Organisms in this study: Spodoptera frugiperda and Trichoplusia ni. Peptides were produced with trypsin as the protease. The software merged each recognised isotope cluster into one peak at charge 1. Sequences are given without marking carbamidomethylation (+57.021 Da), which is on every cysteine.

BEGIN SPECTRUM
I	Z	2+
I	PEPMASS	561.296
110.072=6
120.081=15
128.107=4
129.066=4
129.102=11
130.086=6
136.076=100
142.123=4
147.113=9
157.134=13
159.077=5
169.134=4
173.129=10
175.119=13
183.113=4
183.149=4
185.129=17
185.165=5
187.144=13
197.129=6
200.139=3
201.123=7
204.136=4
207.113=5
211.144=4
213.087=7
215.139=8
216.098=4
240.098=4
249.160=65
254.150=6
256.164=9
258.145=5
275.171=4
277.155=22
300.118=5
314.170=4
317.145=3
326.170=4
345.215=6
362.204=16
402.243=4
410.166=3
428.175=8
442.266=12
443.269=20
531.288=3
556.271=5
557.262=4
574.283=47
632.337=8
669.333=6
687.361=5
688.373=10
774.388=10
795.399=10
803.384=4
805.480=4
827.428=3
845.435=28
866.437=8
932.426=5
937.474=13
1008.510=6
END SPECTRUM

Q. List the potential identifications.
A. {"YLASLPDSQK": "firm"}

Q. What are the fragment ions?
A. [(136.08, "imm. Y"), (249.16, "a2"), (574.28, "y5"), (845.44, "y8"), (277.16, "b2"), (185.13, "int(LA)"), (362.20, "y3"), (157.13, "int(LA-CO)"), (129.10, "y1-H2O"), (173.13, "int(SL-CO)"), (147.11, "y1"), (428.18, "int(PDSQ)"), (213.09, "int(PD)"), (201.12, "int(SL)"), (130.09, "y1-NH3"), (556.27, "y5-H2O"), (300.12, "int(PDS)"), (687.36, "y6"), (159.08, "int(AS)"), (258.15, "y2-NH3"), (211.14, "int(LP)"), (183.15, "int(LP-CO)"), (557.26, "y5-NH3"), (216.10, "int(SQ)"), (326.17, "int(LPD)"), (275.17, "y2"), (183.11, "int(SL-H2O)"), (827.43, "y8-H2O")]